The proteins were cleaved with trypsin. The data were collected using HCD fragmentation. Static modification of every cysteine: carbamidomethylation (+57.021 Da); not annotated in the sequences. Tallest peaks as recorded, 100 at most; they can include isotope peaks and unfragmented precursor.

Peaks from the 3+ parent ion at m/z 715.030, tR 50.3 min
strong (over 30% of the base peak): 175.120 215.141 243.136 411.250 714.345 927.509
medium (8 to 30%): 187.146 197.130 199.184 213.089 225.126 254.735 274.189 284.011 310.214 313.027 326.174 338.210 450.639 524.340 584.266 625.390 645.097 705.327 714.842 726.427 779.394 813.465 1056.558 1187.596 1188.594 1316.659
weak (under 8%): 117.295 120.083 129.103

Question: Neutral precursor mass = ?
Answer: Neutral mass: 2142.068 Da; formula: (m/z − 1.00728) × 3.

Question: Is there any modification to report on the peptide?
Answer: None to report.

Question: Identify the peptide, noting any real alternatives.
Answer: ELIETIQEMENSTTLHVR, 0.90

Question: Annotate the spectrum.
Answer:
a2 215.141
y8 927.509
y3 411.250
b2 243.136
y1 175.120
y9 1056.558
y10 1187.596
y7 813.465
y10 13C 1188.594
y4 524.340
y13 2+ 779.394
y6 726.427
y2 274.189
y5 625.390
b3-H2O 338.210
b2-H2O 225.126

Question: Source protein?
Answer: Uncharacterized protein C20orf96 (C20orf96, Q9NUD7), residues 128 to 145.

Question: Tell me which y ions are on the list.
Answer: y1, y2, y3, y4, y5, y6, y7, y8, y9, y10 and y13.

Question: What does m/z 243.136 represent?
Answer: Assignment for m/z 243.136: b2, i.e. the first 2 residues (EL), charge 1+.

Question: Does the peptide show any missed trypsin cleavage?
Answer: No missed sites.